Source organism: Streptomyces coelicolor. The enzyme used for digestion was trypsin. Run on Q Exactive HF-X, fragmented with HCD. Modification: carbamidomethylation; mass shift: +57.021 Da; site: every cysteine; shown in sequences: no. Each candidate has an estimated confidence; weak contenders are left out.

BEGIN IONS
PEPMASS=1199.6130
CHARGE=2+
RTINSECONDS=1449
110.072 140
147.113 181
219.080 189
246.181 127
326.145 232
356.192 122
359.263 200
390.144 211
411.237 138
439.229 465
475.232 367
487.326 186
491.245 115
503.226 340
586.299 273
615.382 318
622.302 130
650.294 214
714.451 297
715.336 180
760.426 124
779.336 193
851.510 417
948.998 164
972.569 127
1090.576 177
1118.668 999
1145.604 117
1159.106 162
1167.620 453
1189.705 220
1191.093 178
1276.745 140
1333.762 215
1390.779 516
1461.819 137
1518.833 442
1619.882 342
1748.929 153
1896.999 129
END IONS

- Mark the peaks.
  110.072 [immonium H], 147.113 [y1], 219.080 [b2], 246.181 [y2], 326.145 [b5-CH4SO], 356.192 [VQQ internal], 359.263 [y3], 390.144 [b5], 439.229 [b6-CH4SO], 475.232 [a6], 487.326 [y4], 503.226 [b6], 586.299 [b7-CH4SO], 615.382 [y5], 622.302 [a7], 650.294 [b7], 714.451 [y6], 715.336 [b8-CH4SO], 779.336 [b8], 851.510 [y7], 1090.576 [y22²⁺], 1118.668 [y9], 1167.620 [p-CH4SO²⁺], 1189.705 [y10], 1191.093 [p-NH3²⁺], 1276.745 [y11], 1333.762 [y12], 1390.779 [y13], 1461.819 [y14], 1518.833 [y15], 1619.882 [y16], 1748.929 [y17]

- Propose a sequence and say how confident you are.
  M(ox)AGGGLFETGAGGSAPK(ac)HVQQLVK (confidence 0.99)

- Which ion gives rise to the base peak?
  What appears at m/z 1118.668 is y9, namely the last 9 residues (PKHVQQLVK), charge 1+.

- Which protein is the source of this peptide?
  Isocitrate dehydrogenase [NADP] (idh, Q9KZF3), residues 570 to 593.

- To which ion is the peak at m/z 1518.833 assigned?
  The peak at m/z 1518.833 belongs to y15, i.e. the last 15 residues (GAGGSAPKHVQQLVK), charge 1+.

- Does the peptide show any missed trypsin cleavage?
  No site was missed.